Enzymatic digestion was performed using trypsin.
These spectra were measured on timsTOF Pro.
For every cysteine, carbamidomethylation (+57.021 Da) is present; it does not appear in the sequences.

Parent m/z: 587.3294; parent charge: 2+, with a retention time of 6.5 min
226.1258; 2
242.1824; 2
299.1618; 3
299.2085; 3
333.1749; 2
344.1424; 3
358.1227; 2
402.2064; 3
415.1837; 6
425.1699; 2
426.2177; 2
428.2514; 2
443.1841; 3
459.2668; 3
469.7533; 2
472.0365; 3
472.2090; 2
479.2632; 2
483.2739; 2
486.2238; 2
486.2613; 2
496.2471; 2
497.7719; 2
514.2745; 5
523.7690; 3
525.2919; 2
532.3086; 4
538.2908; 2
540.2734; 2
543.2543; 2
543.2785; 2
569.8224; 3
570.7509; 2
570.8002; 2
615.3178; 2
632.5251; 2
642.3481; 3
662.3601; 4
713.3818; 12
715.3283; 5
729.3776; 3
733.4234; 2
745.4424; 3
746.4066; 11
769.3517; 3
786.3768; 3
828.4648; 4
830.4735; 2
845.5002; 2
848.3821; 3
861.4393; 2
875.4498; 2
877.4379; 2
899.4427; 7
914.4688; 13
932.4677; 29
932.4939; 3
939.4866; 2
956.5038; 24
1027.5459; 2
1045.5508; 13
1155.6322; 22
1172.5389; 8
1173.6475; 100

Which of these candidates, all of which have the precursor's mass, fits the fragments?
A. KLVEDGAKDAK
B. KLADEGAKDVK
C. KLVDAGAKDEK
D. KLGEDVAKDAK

KLGEDVAKDAK, listed as D.

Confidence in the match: 0.99
Peak labels: 242.1824 is b2, 299.2085 is b3, 333.1749 is y3, 344.1424 is int EDV, 415.1837 is int LGED, 428.2514 is b4, 469.7533 is b9-H2O 2+, 514.2745 is b10 2+, 532.3086 is y5, 543.2785 is b5, 642.3481 is b6, 713.3818 is b7, 729.3776 is y7-NH3, 746.4066 is y7, 875.4498 is y8, 914.4688 is y9-H2O, 932.4677 is y9, 939.4866 is b9-NH3, 956.5038 is b9, 1027.5459 is b10, 1045.5508 is y10, 1173.6475 is parent